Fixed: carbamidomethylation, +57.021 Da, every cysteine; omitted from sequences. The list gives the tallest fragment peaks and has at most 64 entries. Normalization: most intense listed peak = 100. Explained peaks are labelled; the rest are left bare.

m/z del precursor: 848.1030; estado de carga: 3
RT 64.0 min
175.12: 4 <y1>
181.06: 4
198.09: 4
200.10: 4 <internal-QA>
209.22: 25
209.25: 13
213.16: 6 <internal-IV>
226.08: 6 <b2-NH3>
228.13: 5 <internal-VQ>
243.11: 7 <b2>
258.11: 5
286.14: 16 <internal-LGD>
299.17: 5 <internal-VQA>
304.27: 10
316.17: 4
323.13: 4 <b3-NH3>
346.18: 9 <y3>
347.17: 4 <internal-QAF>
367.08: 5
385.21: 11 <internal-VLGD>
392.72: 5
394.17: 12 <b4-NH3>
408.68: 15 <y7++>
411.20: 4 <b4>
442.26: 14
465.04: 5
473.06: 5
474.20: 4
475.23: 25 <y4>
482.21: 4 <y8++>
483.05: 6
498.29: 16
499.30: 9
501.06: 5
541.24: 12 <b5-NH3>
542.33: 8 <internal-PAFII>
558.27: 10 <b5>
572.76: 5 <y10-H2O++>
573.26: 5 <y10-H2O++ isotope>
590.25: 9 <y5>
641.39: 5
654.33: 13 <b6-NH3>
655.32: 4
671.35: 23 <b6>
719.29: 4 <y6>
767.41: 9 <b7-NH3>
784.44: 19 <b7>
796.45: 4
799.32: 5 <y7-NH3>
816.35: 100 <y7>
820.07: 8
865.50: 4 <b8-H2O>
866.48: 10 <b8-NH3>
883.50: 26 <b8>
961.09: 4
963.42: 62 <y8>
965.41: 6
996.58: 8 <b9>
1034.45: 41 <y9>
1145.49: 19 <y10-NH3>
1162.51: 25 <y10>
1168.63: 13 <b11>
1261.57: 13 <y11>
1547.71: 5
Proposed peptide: QNPAFIIVLGDLVQAFPEDEGNR - firm, 99%
Molecular formula: C114H176N30O36; Precursor error: +0.3 ppm; Matched intensity: 77%; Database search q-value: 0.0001; From protein: Ser/Thr phosphatase family protein (TGGT1_222840, S7UL09); Species: Toxoplasma gondii

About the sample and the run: The specimen is from Toxoplasma gondii GT1. Sample conditions: material: tachyzoites. The proteins had been digested by trypsin. The mass spectrometer was Q Exactive.